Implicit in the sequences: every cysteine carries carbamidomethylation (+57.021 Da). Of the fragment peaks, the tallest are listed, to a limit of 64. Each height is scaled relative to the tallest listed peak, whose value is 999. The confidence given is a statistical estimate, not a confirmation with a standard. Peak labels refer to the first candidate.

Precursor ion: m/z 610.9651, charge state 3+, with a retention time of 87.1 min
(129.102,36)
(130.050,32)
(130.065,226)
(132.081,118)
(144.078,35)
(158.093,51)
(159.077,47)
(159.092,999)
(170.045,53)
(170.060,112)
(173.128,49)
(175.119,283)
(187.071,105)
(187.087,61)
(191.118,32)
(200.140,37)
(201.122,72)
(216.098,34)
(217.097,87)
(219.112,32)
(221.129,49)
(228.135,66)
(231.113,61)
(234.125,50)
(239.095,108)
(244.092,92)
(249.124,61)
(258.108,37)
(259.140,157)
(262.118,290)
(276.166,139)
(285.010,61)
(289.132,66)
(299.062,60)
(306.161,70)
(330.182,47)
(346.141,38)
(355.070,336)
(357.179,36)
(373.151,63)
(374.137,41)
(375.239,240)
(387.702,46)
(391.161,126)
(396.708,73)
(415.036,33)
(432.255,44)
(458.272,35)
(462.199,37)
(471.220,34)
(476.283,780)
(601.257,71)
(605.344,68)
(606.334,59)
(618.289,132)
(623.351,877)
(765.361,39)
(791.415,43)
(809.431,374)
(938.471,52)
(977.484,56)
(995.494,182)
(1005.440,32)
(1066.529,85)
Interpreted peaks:
y1 +R: 175.119
y2 +T: 276.166
y3 +V: 375.239
y4 +T: 476.283
y5 +F: 623.351
y6 +W: 809.431
y7 +E: 938.471
y8 +G: 995.494
y9 +A: 1066.529
b2 +FN: 262.118
b5 +INE: 618.289
b6 +F: 765.361
y1-17: 158.093
y2-17: 259.140
y4-18: 458.272
y5-18: 605.344
y6-18: 791.415
y6-17^2+: 396.708
y8-18: 977.484
b5-17: 601.257
b9-17: 1005.440
a2: 234.125
int(GE-28): 159.077
int(TV-28): 173.128
int(GE): 187.071
int(FA-28): 191.118
int(NI-28): 200.140
int(TV): 201.122
int(NE-28): 216.098
int(FA): 219.112
int(FT-28): 221.129
int(NI): 228.135
int(FT-18): 231.113
int(NE): 244.092
int(FT): 249.124
int(AGE): 258.108
int(INE): 357.179
int(GEW): 373.151
int(NEF): 391.161
int(NEFA): 462.199
int(NINE): 471.220
immonium W: 159.092
Candidate peptides:
1) FNINEFAGEWFTVTR, 0.99
Mods: none | Chemical formula: C86H119N21O24 | Calculated mass: 1829.8737 Da | Precursor error: -0.1 ppm | Share of listed intensity explained: 78% | Protein: Uncharacterized protein (DPMN_145644, A0A9D4J1D9) | Organism: Dreissena polymorpha | Observed mass: 1829.873 Da | Stretches of unproven order: F1-N2, I3-E5

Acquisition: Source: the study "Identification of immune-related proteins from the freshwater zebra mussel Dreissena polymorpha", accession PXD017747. Sample source (organism): Dreissena polymorpha. Proteins were cut into peptides with trypsin. Acquisition instrument: Q Exactive HF.